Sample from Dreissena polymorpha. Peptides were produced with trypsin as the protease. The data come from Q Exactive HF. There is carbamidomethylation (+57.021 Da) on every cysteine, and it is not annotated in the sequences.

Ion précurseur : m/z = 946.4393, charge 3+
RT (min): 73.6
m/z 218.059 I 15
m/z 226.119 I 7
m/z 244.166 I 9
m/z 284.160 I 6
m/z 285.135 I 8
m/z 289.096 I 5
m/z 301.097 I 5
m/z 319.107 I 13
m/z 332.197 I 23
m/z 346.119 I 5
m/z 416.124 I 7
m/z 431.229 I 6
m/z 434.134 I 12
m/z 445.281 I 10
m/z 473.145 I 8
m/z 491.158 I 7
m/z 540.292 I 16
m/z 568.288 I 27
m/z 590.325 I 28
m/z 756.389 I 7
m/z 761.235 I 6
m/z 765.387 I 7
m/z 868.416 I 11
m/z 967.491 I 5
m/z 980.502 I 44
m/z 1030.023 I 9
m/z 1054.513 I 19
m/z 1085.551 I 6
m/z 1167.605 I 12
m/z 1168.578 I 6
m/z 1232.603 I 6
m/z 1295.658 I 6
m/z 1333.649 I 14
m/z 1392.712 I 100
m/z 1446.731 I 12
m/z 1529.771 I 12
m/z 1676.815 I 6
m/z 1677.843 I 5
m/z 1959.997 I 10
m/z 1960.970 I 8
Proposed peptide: CGTDGCQVPSVFHPQLSVYDISSQR, confident, 99%
Theoretical neutral mass: 2836.2909 Da
Precursor mass error: +1.8 ppm
Intensity explained: 78%
Bond coverage: 14 of 24
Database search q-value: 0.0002
Neutral mass: 2836.296 Da
Order not shown by the fragments: C1-G2, C6-Q7, P9-F12, Y19-D20, I21-R25
Assignments:
- 1392.712: y12
- 980.502: y17++
- 590.325: y5
- 568.288: PSVFH internal
- 1054.513: y9
- 218.059: b2
- 319.107: b3
- 1529.771: y13
- 434.134: b4
- 1167.605: y10
- 868.416: y7
- 1959.997: y17
- 1030.023: y18++
- 473.145: b5-H2O
- 285.135: FH internal
- 416.124: b4-H2O
- 491.158: b5
- 765.387: y13++
- 756.389: y13-H2O++
- 226.119: PQ internal
- 1085.551: y19-NH3++
- 284.160: VPS internal
- 1295.658: y11
- 431.229: PSVF internal
- 761.235: b7-H2O
- 346.119: GCQ internal
- 301.097: b3-H2O
- 967.491: y8
- 289.096: CQ internal